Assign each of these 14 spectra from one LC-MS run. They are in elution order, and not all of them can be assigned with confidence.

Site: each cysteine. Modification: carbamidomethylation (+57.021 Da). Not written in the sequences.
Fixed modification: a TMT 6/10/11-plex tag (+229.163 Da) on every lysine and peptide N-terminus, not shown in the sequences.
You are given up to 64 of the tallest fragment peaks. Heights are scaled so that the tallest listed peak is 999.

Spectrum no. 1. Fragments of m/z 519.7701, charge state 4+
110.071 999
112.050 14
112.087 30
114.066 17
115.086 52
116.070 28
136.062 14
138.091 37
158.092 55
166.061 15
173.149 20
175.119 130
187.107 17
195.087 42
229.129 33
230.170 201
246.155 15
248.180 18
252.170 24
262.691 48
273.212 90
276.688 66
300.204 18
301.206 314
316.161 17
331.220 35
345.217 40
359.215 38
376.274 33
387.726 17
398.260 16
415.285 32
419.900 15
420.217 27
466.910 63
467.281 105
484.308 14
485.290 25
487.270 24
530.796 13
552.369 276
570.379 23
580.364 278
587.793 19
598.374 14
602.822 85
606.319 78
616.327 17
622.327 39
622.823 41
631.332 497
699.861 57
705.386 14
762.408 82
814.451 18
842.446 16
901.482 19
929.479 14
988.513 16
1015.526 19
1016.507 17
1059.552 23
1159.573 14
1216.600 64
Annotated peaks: nothing assigned
Top hit: no confident match

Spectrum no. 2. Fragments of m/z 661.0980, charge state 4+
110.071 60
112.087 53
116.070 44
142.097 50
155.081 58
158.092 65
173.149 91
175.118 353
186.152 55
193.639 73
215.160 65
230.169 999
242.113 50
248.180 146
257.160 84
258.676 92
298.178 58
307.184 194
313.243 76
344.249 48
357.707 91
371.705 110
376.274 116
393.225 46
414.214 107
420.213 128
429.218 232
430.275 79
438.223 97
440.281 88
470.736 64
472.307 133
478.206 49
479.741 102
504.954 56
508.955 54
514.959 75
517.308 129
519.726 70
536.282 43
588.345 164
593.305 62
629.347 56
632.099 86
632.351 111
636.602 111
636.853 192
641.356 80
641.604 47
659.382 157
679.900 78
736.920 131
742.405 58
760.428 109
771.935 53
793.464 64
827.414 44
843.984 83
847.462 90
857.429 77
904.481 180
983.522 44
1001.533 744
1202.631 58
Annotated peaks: Imm-R-NH3 (112.087); internal-PG (155.081); y1-NH3 (158.092); y1 (175.118); b1++ (193.639); whole tag (230.169); internal-PGS (242.113); y2-NH3 (257.160); b4-H3PO4++ (307.184); b5-H3PO4++ (371.705); b6-H3PO4++ (429.218); y4 (430.275); b2-NH3 (440.281); internal-NK (472.307); b6++ (478.206); b7-H3PO4++ (479.741); y5 (517.308); b7-H2O++ (519.726); b8-H3PO4++ (536.282); y6 (588.345); b9-H3PO4++ (593.305); prec-H3PO4++++ (636.602); prec-H3PO4++++ iso1 (636.853); y7 (659.382); y12++ (679.900); y13++ (736.920); b5-H3PO4 (742.405); y8 (760.428); b10-H3PO4++ (771.935); y14++ (793.464); y15++ (843.984); y9 (847.462); b6-H3PO4 (857.429); y10 (904.481); y11-H2O (983.522); y11 (1001.533)
Top hit: RASS[+79.9663]EDTLNKPGSTAASGVVR
Chance of being right: 65%
Runners-up: RAS[+79.9663]SEDTLNKPGSTAASGVVR (confidence 35%)
The site of the modification is ambiguous.
Organism: Homo sapiens

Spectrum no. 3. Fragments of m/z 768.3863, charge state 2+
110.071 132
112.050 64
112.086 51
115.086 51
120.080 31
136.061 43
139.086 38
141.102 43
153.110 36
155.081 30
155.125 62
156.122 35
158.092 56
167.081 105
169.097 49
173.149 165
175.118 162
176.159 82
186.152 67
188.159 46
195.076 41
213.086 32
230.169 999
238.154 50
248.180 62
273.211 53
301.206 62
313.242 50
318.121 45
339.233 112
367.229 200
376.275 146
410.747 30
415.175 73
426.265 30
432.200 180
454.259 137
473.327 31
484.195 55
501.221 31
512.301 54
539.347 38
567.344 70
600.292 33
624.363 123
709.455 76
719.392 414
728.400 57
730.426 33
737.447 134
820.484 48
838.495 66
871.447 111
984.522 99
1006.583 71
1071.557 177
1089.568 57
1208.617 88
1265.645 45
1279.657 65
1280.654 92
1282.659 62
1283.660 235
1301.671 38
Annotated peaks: Imm-H (110.071); Imm-R-NH3 (112.086); y1-NH3 (158.092); y1 (175.118); whole tag (230.169); y2-NH3 (318.121); a1 (339.233); b1 (367.229); b6-H2O++ (410.747); y3-NH3 (415.175); a2 (426.265); y3 (432.200); b2 (454.259); y4-H3PO4 (501.221); a3 (539.347); b3 (567.344); y5-H3PO4 (600.292); b4 (624.363); a5 (709.455); prec-H3PO4++ (719.392); b5 (737.447); b6-H2O (820.484); b6 (838.495); y8-H3PO4 (871.447); y9-H3PO4 (984.522); b8-H3PO4 (1006.583); y10-H3PO4 (1071.557)
Top hit: HSLGLTVS[+79.9663]PCR
Chance of being right: 98%
Runners-up: none close
Backbone bonds with an ion: 8 of 10
Organism: Homo sapiens

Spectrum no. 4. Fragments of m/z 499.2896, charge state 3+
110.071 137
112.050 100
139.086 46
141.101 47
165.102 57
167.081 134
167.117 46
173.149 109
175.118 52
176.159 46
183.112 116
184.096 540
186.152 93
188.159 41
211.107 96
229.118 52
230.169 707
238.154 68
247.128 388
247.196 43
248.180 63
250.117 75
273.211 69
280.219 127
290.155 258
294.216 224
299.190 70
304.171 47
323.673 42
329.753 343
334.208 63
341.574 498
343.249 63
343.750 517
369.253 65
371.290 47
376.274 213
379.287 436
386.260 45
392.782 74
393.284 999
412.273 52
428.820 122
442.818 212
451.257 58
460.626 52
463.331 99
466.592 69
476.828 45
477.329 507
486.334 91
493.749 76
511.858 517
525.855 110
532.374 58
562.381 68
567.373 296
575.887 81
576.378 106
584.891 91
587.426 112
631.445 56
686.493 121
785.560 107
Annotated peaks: nothing assigned
Top hit: no peptide assigned

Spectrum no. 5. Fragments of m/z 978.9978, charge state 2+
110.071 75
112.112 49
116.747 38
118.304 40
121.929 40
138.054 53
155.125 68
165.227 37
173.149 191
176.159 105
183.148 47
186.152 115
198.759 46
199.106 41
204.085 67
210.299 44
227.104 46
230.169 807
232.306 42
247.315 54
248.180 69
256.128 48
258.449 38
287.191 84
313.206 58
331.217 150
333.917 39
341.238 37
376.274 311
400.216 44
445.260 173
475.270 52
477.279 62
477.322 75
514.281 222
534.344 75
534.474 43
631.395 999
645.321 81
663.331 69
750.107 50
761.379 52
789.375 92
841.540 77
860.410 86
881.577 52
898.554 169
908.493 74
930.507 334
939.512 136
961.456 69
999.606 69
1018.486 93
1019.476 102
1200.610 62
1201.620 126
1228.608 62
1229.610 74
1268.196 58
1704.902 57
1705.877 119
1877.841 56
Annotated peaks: whole tag (230.169); internal-TGP (256.128); b1 (331.217); y1 (376.274); b2 (445.260); y2 (477.322); b3-H2O (514.281); y3 (534.344); y4 (631.395); b4-H2O (645.321); b4 (663.331); b6-H3PO4 (789.375); y6 (841.540); b7-H3PO4 (860.410); y7 (898.554); b8-H3PO4 (961.456); y8 (999.606); b9-H3PO4 (1018.486); b11-H3PO4 (1228.608); b11-H3PO4 iso1 (1229.610)
Top hit: TNSMGS[+79.9663]ATGPLPGTK
Chance of being right: 65%
Runners-up: TNS[+79.9663]MGSATGPLPGTK (confidence 30%)
The site of the modification is ambiguous.
Organism: Homo sapiens

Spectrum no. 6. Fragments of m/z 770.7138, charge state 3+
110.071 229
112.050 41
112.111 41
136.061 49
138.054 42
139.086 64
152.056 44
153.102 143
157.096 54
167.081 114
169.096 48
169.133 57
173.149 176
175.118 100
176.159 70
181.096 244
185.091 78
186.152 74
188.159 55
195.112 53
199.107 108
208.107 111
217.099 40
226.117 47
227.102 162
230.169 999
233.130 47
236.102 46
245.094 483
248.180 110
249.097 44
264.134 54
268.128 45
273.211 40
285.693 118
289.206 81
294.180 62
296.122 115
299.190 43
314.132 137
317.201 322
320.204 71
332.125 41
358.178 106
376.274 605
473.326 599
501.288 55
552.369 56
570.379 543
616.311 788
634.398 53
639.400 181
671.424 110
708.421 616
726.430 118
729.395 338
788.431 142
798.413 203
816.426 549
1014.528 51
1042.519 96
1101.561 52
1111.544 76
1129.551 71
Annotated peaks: internal-PS-CO (157.096); internal-PS-H2O (167.081); internal-PS (185.091); internal-PP (195.112); internal-PE-CO (199.107); internal-PM[+15.9949]-CO (217.099); internal-PE (227.102); whole tag (230.169); internal-PM[+15.9949] (245.094); y3++ (285.693); a1 (289.206); internal-SPE-H2O (296.122); internal-SPE (314.132); b1 (317.201); y4-H3PO4++ (320.204); internal-SPM[+15.9949] (332.125); internal-PM[+15.9949]L (358.178); y1 (376.274); y2 (473.326); b3 (501.288); y3-H2O (552.369); y3 (570.379); b4 (616.311); y4-H3PO4 (639.400); y5-H3PO4 (726.430); b5 (729.395); a6 (788.431); b6-H2O (798.413); b6 (816.426); a8 (1014.528); b8 (1042.519); a9 (1101.561); b9-H2O (1111.544); b9 (1129.551)
Top hit: SPSDLSPESPM[+15.9949]LSS[+79.9663]PPK
Chance of being right: 98%
Runners-up: none close
Backbone bonds with an ion: 10 of 16
Organism: Homo sapiens

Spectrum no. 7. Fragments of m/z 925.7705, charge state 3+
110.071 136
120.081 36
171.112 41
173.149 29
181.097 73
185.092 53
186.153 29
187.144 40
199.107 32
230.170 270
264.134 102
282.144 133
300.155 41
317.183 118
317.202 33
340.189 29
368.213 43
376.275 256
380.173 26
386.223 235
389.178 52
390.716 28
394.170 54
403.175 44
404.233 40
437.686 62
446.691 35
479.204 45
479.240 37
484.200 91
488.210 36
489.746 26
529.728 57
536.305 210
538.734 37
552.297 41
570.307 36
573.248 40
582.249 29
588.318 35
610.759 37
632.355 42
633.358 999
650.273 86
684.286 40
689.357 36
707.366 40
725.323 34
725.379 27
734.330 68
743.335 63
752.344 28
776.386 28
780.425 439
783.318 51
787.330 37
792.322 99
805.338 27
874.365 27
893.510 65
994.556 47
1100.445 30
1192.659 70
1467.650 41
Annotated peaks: Imm-H (110.071); Imm-F (120.081); internal-PT-CO (171.112); internal-PT-H2O (181.097); internal-PS (185.092); internal-PT (199.107); whole tag (230.170); internal-PTT-H2O (282.144); internal-PTT (300.155); y3++ (317.183); b1 (317.202); y1 (376.275); b2-H3PO4 (386.223); y4++ (390.716); b5-H2O++ (394.170); b5++ (403.175); b6-H2O++ (437.686); b6++ (446.691); b2 (484.200); b7-H2O++ (488.210); y2 (536.305); b8-H2O++ (538.734); b4-H3PO4 (570.307); b9-H2O++ (582.249); y8-NH3++ (588.318); b10-H2O++ (610.759); y3 (633.358); b4-H2O (650.273); b11++ (684.286); b5-H3PO4 (707.366); b13-H3PO4++ (743.335); y4 (780.425); b13-H2O++ (783.318); b5-H2O (787.330); b13++ (792.322); b5 (805.338); b6-H2O (874.365); y5 (893.510); y6 (994.556); y8 (1192.659)
Top hit: SS[+79.9663]PSHSTTSGETDPTTIFPCK
Chance of being right: 95%
Runners-up: none close
Backbone bonds with an ion: 12 of 20
Organism: Homo sapiens

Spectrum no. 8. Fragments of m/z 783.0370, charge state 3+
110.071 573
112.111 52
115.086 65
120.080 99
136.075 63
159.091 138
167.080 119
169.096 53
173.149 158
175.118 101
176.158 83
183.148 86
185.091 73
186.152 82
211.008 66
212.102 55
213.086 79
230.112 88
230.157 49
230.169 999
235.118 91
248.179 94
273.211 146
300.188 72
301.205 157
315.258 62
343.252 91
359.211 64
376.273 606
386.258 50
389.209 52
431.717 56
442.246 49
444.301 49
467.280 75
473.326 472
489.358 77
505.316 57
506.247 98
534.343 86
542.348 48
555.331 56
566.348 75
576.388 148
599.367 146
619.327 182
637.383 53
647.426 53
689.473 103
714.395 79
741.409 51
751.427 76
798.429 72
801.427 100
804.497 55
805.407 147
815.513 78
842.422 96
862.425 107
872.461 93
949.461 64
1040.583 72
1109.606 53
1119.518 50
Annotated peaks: nothing assigned
Top hit: no peptide assigned

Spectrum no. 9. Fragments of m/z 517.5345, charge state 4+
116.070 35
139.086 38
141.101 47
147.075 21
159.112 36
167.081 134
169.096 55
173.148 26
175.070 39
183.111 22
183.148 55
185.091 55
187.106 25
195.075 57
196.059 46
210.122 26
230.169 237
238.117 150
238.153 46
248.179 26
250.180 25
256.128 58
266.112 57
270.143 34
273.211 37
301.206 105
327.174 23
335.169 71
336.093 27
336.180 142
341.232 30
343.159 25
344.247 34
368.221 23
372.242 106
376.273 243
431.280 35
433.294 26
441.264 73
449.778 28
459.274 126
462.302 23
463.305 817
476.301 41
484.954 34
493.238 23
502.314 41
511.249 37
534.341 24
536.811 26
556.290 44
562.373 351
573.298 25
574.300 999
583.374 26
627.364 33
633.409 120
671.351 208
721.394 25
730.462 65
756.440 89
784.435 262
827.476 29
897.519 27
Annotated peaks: internal-PA-CO (141.101); internal-SS-CO (147.075); internal-SV-CO (159.112); internal-PA (169.096); internal-SS (175.070); internal-SV (187.106); whole tag (230.169); a1 (273.211); b1 (301.206); internal-S[+79.9663]PA (336.093); a2 (344.247); b2 (372.242); y1 (376.273); a3 (431.280); b3-H2O (441.264); y7-H3PO4++ (449.778); b3 (459.274); y2 (463.305); y9-H3PO4++ (536.811); b4-H2O (556.290); y3 (562.373); b4 (574.300); y4 (633.409); b5 (671.351); y5 (730.462); a6 (756.440); b6 (784.435); b7 (897.519)
Top hit: AASDPLLSSVS[+79.9663]PAVSK
Chance of being right: 90%
Runners-up: AASDPLLSS[+79.9663]VSPAVSK (confidence 5%)
The site of the modification is ambiguous.
Backbone bonds with an ion: 12 of 15
Organism: Homo sapiens

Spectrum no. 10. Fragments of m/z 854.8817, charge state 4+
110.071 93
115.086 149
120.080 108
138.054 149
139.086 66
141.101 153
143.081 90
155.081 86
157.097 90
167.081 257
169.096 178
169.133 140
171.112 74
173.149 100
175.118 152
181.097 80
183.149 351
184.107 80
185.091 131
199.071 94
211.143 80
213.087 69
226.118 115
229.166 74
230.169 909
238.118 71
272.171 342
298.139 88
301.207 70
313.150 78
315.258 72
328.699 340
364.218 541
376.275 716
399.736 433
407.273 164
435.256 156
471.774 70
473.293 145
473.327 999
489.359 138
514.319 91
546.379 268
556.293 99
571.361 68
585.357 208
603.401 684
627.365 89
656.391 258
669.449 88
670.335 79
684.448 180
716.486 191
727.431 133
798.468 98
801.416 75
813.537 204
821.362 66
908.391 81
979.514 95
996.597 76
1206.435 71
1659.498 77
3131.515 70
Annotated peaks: nothing assigned
Top hit: unknown

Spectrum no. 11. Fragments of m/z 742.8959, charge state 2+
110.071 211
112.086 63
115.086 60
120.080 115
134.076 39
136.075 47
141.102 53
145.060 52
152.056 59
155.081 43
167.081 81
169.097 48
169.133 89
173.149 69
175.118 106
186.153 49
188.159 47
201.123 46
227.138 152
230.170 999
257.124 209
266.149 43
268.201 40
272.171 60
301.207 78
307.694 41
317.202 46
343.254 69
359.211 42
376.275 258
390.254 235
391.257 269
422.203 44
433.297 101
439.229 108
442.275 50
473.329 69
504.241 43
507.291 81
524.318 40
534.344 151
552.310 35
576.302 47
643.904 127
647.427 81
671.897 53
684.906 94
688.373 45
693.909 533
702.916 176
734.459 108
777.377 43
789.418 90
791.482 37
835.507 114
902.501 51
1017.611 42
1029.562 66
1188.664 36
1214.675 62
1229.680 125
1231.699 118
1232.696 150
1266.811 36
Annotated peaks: Imm-H (110.071); Imm-R-NH3 (112.086); Imm-Y (136.075); whole tag (230.170); y1 (376.275); y2 (433.297); a3 (524.318); y3 (534.344); b3 (552.310); prec-H3PO4++ (693.909); y4 (777.377)
Top hit: HNARY[+79.9663]TGK
Chance of being right: 50%
Runners-up: none close

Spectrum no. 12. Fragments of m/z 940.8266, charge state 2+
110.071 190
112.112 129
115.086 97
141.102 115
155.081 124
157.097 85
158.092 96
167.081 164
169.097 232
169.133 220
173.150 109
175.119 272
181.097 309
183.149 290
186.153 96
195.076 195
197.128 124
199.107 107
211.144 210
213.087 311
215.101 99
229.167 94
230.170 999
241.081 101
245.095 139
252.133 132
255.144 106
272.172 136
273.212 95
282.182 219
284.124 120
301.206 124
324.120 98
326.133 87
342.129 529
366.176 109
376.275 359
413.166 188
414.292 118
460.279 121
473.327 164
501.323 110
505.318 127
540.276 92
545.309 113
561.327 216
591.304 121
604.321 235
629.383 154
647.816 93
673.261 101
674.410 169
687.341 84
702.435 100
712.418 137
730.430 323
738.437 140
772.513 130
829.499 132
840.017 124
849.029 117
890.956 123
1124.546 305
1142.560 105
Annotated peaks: nothing assigned
Top hit: none found

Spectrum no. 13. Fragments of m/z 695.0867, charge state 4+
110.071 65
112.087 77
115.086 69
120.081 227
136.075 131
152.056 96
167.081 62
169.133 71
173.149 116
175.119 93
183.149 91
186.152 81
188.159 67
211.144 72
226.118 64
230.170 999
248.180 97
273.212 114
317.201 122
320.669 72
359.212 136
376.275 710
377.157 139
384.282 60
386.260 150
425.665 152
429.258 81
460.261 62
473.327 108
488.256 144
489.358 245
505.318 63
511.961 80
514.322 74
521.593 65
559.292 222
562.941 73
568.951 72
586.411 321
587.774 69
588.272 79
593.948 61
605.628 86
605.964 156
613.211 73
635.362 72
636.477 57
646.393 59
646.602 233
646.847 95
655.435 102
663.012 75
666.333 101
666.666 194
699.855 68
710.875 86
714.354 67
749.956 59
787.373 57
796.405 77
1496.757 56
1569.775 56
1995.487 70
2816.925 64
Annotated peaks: nothing assigned
Top hit: not identified

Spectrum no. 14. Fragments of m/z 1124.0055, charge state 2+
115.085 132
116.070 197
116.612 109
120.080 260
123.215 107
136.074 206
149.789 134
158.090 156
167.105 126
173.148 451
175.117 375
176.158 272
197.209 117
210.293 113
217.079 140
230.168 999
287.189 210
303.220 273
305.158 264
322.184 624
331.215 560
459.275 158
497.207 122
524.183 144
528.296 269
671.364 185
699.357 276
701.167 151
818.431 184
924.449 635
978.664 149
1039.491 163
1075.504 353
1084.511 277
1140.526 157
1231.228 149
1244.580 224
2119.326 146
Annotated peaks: Imm-F (120.080); Imm-Y (136.074); y1-NH3 (158.090); y1 (175.117); internal-TD (217.079); whole tag (230.168); a1 (303.220); y2-NH3 (305.158); y2 (322.184); b1 (331.215); b2 (459.275); b3-H3PO4 (528.296); b5-H3PO4 (699.357); y8 (924.449); y10 (1140.526)
Top hit: TQS[+79.9663]GNFYTDTLGMAEFR
Chance of being right: 99%
Runners-up: none close
Backbone bonds with an ion: 6 of 16
Organism: Homo sapiens

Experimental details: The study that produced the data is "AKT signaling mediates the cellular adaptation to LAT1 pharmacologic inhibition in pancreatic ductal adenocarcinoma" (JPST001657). The sample is from Homo sapiens. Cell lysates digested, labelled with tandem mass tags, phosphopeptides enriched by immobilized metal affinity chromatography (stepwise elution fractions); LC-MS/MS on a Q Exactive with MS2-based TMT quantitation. Proteolysis was carried out with trypsin. Mass spectrometer: Q Exactive.